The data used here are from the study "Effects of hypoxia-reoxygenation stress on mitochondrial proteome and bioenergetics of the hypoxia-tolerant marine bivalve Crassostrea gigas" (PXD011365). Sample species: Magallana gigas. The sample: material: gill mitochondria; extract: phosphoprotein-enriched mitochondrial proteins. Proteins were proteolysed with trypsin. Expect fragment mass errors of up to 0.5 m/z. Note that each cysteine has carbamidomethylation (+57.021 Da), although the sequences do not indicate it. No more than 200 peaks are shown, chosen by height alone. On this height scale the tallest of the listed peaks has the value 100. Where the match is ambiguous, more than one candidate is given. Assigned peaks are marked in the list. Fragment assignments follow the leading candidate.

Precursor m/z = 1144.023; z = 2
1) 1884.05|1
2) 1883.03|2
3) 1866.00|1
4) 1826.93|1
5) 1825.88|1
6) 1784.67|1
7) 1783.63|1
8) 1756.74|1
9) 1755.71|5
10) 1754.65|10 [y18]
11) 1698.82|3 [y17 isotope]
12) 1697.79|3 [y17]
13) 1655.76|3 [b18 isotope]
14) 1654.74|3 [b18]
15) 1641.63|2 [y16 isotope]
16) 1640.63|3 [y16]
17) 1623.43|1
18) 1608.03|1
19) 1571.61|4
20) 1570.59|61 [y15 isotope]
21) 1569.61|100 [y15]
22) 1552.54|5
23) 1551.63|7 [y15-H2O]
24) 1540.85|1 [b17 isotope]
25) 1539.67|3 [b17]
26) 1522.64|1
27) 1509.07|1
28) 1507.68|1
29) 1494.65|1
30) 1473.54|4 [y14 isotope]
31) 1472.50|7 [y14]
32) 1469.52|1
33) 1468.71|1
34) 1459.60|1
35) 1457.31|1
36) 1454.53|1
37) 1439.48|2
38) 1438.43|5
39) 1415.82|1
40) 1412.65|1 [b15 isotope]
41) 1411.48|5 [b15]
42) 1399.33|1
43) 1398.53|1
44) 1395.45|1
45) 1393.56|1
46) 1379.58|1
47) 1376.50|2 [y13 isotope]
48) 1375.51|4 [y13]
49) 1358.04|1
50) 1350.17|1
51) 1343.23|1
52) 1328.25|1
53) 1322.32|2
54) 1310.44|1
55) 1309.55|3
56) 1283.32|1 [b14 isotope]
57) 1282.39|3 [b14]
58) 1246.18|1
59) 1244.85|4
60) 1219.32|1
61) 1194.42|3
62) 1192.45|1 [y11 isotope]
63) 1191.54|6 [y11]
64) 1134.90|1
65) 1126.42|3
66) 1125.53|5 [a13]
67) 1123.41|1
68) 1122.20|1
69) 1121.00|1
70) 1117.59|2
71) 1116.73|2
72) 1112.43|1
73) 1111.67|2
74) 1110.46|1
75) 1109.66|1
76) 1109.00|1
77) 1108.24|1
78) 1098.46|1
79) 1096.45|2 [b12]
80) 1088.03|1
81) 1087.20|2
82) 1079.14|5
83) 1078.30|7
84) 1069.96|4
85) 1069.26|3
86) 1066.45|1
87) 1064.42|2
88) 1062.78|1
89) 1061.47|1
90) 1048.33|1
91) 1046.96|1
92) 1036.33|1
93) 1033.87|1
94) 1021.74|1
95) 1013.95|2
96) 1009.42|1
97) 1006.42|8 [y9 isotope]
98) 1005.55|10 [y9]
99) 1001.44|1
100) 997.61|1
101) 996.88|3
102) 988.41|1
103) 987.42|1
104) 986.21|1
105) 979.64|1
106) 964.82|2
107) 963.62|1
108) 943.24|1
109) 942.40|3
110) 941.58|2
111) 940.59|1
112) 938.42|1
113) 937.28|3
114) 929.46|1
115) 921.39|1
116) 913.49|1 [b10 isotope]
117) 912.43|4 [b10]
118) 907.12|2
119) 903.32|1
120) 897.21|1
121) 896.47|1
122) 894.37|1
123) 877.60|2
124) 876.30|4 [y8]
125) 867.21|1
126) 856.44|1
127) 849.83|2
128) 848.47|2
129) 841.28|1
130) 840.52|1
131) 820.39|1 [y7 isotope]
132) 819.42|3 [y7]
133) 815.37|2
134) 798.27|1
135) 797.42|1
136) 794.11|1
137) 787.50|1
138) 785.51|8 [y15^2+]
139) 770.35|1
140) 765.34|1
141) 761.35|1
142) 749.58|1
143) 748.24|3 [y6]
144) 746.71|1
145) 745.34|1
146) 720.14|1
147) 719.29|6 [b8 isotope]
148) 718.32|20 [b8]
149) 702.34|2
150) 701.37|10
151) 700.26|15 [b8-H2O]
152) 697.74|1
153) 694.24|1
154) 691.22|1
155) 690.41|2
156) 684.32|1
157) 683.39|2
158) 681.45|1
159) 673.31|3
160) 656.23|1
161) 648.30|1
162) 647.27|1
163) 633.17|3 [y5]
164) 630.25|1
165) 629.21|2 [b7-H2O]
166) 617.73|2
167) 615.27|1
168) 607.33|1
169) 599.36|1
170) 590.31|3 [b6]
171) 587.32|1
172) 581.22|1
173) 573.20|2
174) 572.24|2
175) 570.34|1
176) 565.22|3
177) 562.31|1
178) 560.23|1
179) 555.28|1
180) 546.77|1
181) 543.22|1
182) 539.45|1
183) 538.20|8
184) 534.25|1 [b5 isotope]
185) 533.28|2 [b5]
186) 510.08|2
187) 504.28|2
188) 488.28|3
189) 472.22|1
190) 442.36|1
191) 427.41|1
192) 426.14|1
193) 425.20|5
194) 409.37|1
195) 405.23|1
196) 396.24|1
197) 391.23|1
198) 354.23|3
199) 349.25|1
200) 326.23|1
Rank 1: LYQGAGGAPPPSGEEGADEKDEL - 0.99
Modifications: none
Theoretical neutral mass: 2286.0288 Da
Share of listed intensity explained: 58%
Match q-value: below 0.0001